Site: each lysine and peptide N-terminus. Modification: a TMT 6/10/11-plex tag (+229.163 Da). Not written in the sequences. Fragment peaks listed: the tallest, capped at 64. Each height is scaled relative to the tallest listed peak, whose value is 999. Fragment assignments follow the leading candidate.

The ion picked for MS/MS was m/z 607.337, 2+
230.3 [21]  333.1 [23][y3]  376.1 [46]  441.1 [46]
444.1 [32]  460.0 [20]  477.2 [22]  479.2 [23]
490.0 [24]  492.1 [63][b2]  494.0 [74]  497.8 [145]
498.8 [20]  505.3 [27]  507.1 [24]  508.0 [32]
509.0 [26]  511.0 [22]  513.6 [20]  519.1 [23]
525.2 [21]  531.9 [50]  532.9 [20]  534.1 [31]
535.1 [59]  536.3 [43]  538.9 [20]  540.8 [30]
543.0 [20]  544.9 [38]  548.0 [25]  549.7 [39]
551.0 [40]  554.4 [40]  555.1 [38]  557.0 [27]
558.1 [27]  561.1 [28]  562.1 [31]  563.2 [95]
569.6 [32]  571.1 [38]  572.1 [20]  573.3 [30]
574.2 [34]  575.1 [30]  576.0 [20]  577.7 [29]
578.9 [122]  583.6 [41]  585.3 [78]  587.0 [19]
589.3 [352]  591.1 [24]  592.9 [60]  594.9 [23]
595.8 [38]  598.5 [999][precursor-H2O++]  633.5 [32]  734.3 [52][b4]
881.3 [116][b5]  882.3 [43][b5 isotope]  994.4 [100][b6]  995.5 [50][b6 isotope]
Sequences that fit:
1. YVELFLNS 95%
Modifications: only the fixed ones
Elemental formula: C55[13C]4H89N10[15N]O16
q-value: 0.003
Precursor neutral mass: 1212.659 Da
Cleavage: one end was not made by the enzyme
Residues the ladder does not order: Y1-V2, E3-L4, N7-S8

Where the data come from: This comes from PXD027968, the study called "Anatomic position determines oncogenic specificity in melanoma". In terms of species, the sample is from Homo sapiens. Peptides were produced with trypsin as the protease. Mass spectrometer: Orbitrap Fusion Lumos. Fragmentation method: CID. Expect fragment mass errors of up to 0.5 m/z.